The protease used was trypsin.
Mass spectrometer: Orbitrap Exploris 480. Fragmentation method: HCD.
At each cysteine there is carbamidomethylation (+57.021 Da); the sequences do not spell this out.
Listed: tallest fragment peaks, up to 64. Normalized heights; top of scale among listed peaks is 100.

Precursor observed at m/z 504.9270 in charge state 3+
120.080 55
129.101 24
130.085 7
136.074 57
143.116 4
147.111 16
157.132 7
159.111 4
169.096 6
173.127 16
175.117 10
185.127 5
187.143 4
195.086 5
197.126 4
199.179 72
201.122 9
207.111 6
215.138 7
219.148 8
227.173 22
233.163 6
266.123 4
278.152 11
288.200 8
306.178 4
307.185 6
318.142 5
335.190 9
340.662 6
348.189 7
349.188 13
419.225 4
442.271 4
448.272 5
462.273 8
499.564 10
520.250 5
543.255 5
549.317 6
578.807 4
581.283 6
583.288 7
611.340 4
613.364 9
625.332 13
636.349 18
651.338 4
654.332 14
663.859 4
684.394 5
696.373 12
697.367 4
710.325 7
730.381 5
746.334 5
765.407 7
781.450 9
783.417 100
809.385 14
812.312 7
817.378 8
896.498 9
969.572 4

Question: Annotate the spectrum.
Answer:
- 147.111: y(1)
- 278.152: y(2)
- 349.188: y(3)
- 462.273: y(4)
- 625.332: y(5)
- 696.373: y(6)
- 583.288: b(6)
- 654.332: b(7)
- 817.378: b(8)
- 129.101: y(1)-H2O
- 130.085: y(1)-NH3
- 219.148: a(2)
- 266.123: int GHA
- 348.189: int AYL
- 419.225: int AYLA
- 120.080: immonium F
- 136.074: immonium Y

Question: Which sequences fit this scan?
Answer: FVGHAAAYAYLAMK, probability 0.99

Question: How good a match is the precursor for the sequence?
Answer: The calculated m/z is 504.9271, so the error is -0.2 ppm.

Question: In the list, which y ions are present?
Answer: y1, y2, y3, y4, y5 and y6.

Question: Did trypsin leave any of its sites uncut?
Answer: No missed cleavages.

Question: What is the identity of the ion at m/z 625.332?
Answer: The identity of the m/z 625.332 peak is y(5): the last 5 residues (YLAMK), charge 1+.